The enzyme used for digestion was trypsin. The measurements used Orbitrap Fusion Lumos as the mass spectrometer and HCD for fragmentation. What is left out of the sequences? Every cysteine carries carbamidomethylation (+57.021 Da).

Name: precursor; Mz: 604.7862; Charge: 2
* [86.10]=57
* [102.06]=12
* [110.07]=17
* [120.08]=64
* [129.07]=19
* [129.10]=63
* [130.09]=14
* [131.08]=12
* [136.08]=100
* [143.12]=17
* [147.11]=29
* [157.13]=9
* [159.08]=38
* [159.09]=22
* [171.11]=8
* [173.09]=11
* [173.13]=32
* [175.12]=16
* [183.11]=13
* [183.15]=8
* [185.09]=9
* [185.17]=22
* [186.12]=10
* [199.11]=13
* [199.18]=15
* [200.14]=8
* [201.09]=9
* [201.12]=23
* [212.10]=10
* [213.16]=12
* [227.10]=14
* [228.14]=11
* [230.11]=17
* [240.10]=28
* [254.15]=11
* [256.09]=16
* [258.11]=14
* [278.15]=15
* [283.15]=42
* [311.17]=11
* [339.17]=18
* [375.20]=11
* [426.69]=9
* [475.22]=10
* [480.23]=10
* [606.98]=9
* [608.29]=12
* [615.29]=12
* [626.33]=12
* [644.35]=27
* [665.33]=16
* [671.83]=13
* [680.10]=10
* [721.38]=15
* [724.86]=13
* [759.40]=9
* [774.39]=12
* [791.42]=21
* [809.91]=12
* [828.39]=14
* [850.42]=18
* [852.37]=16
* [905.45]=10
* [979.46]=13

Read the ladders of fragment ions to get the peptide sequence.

At charge 2+, a precursor m/z of 604.7862 gives a neutral mass of 1207.558 Da.

Series: y; read from: C-terminus; start: water plus a proton (19.018):
y1 147.11: +128.09 = K
y2 278.15: +131.04 = M
y4 480.23: +202.08 = perhaps A + M, or T + T (order unknown)
y5 608.29: +128.06 = Q
y6 721.38: +113.09 = L/I
y7 850.42: +129.04 = E
y8 979.46: +129.04 = E
Remaining mass between the last y ion and MH+: 229.11 = perhaps Q + T (order unknown)

The b series goes from the N-terminus, and its starting value is a proton (1.007):
b2 159.08: +158.07 = perhaps A + S, or G + T (order unknown)
b3 230.11: +71.03 = A

These singly charged ions give only part of the sequence: [158.07 Da]AEELQ[202.08 Da]MK. Each L may be isoleucine.

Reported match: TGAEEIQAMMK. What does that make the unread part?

158.07: TG, 158.069 by calculation
202.08: AM, 202.078 by calculation
Peptide mass: 1207.558 Da (calculated).

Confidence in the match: 99%
Assignments: 129.10 = y1-H2O, 86.10 = Imm-L/I, 159.08 = b2, 147.11 = y1, 240.10 = internal GAE-H2O, 850.42 = y7, 230.11 = b3, 721.38 = y6, 278.15 = y2, 130.09 = y1-NH3, 258.11 = internal GAE, 979.46 = y8, 102.06 = Imm-E, 131.08 = a2, 608.29 = y5, 480.23 = y4, 212.10 = b3-H2O